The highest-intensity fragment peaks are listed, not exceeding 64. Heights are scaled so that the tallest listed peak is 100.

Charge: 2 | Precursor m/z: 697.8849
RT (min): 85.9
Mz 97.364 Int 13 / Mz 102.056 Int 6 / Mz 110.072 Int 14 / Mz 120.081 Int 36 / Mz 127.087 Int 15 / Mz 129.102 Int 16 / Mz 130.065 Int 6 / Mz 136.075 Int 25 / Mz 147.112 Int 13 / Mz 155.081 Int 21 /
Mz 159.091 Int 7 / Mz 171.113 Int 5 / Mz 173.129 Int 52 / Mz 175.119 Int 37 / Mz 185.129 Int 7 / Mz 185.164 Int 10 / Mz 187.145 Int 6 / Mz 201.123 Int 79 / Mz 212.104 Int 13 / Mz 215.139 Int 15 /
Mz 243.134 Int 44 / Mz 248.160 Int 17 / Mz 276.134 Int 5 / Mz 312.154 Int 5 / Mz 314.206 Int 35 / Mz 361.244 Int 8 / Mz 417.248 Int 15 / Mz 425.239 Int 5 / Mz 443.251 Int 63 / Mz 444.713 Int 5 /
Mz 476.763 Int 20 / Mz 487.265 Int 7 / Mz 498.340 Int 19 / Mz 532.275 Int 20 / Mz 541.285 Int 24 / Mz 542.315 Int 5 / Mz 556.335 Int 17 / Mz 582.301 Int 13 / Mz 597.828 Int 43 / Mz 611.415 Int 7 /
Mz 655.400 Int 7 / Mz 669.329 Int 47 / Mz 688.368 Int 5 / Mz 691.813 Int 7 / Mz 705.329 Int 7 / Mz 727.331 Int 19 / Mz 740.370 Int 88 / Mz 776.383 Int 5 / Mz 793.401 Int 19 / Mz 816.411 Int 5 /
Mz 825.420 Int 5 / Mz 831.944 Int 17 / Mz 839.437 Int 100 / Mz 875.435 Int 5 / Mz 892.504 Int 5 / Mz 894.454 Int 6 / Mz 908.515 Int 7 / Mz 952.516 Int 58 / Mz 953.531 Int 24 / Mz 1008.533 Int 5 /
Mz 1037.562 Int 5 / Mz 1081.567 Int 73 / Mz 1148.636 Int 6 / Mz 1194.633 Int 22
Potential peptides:
1) SLIEIVAHDIER: confident
Elemental formula: C61H103N17O20
Matched intensity: 67%
Bond coverage: 9 of 11
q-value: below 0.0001
Taxon: Paracoccus denitrificans
Precursor neutral mass: 1393.755 Da
Fragment ions:
839.437,y7
740.370,y6
201.123,b2
1081.567,y9
443.251,b4
952.516,y8
173.129,a2
669.329,y5
243.134,int(IE)
597.828,y10 2+
175.119,y1
314.206,b3
541.285,y9 2+
1194.633,y10
532.275,y4
476.763,y8 2+
556.335,b5
417.248,y3
215.139,int(IE-CO)
110.072,imm(H)
655.400,b6
102.056,imm(E)
171.113,int(VA)
425.239,b4-H2O

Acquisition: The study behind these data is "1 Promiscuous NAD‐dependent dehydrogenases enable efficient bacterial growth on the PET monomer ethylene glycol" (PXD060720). Sample origin: Paracoccus denitrificans SD1. Protein digestion was performed with trypsin. Note that the data were acquired on Orbitrap Exploris 480 with HCD fragmentation.